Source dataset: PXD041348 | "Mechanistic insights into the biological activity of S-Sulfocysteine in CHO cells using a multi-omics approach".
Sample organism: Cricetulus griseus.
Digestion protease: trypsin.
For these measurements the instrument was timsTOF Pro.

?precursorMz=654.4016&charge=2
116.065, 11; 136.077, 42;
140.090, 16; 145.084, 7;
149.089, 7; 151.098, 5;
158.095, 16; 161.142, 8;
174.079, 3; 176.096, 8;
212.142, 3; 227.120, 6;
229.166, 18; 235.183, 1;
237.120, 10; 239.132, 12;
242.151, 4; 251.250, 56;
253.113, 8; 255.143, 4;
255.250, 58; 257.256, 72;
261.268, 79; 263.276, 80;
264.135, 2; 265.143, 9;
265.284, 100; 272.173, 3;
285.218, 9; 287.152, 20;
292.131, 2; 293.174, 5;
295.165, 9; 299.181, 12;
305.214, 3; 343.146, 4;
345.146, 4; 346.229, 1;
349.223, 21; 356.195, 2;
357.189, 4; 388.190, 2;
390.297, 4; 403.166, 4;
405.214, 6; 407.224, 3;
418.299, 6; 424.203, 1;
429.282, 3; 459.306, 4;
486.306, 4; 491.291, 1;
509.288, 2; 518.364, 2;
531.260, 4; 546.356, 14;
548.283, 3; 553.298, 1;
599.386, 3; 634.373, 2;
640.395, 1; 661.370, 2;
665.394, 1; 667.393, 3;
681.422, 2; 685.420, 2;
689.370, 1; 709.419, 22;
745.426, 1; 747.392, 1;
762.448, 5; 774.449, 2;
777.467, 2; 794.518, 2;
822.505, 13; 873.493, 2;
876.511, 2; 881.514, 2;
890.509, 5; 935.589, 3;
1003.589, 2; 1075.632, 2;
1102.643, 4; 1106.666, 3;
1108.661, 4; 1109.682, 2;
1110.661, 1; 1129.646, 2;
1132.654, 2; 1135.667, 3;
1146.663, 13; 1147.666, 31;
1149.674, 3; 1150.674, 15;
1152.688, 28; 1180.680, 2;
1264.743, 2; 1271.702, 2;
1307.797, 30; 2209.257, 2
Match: (tmtpro)-IQYLITPR
Est. probability: 0.90
Could also be: none
Modifications: a TMTpro tag on the N-terminus; Chemical formula: C55[13C]7H103N13[15N]2O15; Calculated monoisotopic mass: 1306.7934 Da; Matched intensity: 18%; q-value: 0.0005; Organism: Cricetulus griseus; Precursor neutral mass: 1306.789 Da; Order taken from the database: P7-R8
Fragment ions: immonium Y = 136.08, prec = 1307.80, b_3 = 709.42, y_1-17 = 158.10, b_2 = 546.36, b_4 = 822.51, b_1 = 418.30, y_7 = 890.51, y_6 = 762.45, y_2-17 = 255.14, y_4 = 486.31, y_2 = 272.17, tag ion = 305.21, y_5 = 599.39, b_5 = 935.59, a_3 = 681.42, a_2 = 518.36, y_3-17 = 356.20, y_7-17 = 873.49, y_6-17 = 745.43